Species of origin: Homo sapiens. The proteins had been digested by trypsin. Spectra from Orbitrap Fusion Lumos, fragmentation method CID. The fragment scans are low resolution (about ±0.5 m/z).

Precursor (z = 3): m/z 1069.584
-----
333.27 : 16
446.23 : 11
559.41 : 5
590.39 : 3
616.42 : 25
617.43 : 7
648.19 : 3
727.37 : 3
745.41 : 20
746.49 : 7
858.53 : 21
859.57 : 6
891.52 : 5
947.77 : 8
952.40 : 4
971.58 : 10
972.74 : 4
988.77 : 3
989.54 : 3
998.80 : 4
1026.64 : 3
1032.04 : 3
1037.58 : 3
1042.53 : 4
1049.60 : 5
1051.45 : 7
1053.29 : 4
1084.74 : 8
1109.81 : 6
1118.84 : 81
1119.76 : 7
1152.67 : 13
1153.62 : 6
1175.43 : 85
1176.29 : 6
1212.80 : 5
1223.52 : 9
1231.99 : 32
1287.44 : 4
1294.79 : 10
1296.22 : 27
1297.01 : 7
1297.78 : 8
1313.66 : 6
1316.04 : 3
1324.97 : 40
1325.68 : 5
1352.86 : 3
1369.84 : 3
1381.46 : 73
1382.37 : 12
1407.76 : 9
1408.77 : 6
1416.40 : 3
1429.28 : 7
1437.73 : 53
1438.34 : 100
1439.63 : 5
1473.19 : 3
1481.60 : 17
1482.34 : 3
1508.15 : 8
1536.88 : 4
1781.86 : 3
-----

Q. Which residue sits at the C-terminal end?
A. R = arginine.

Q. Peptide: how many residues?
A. The peptide has 28 residues.

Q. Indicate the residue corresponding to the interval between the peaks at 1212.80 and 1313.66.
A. The interval measures 100.86 and matches threonine (T), residue mass 101.05.

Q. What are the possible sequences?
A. (tmt)-M(ox)AAAFNTTVAALEDELTQLILEGLISAR (prob. 0.99)

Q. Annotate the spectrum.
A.
y3+	333.27
y4+	446.23
y5+	559.41
y6+	616.42
y7+	745.41
y8+	858.53
y9+	971.58
y10+	1084.74
y11+	1212.80
y12+	1313.66
b4+	590.39
b7+	952.40
b9+	1152.67
b10+	1223.52
b11+	1294.79
b12+	1407.76
b13+	1536.88
b19++	1118.84
b20++	1175.43
b21++	1231.99
b22++	1296.22
b23++	1324.97
b24++	1381.46
b25++	1437.73
b26++	1481.60
y7-H2O+	727.37
b27-H2O++	1508.15
y6+ isotope	617.43
y7+ isotope	746.49
y8+ isotope	859.57
y9+ isotope	972.74
b9+ isotope	1153.62